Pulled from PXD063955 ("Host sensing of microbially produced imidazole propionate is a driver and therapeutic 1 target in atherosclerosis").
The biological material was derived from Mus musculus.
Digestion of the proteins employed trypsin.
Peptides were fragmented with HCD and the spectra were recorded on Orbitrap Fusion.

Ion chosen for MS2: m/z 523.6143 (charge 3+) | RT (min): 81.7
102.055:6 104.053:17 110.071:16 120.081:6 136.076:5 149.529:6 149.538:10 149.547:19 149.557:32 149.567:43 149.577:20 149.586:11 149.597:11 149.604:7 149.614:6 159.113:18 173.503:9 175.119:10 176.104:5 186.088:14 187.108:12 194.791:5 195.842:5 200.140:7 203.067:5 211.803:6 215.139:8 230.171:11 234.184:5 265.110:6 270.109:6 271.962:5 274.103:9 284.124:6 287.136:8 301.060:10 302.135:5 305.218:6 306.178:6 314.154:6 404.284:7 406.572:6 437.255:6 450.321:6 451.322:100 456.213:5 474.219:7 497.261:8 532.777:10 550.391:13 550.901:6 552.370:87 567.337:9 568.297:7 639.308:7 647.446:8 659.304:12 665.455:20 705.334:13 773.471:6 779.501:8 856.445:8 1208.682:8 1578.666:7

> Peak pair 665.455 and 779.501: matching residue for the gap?
Gap 114.046: asparagine (N), residue mass 114.043.

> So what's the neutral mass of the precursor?
By the relation M = (m/z − 1.00728) × 3, M is 1567.821 Da.

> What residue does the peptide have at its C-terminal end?
The residue is lysine (K).

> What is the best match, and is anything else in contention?
VSDATGQMNLTK[TMTpro]
Match confidence: very high, 99%
Next best: nothing close

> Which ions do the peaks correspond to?
451.322: y_1, 552.370: y_2, 665.455: y_3, 779.501: y_4, 187.108: b_2, 302.135: b_3, 474.219: b_5, 659.304: b_7, 647.446: y_3-H2O, 284.124: b_3-H2O, 456.213: b_5-H2O, 159.113: a_2, 274.103: internal SDA, 287.136: internal TGQ, 104.053: immonium M, 305.218: intact tag

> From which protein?
Macrophage-capping protein (Capg, P24452), residues 258 to 269.

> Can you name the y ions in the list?
y1, y2, y3 and y4.

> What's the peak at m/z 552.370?
m/z 552.370 represents y_2, namely the last 2 residues (TK), charge 1+.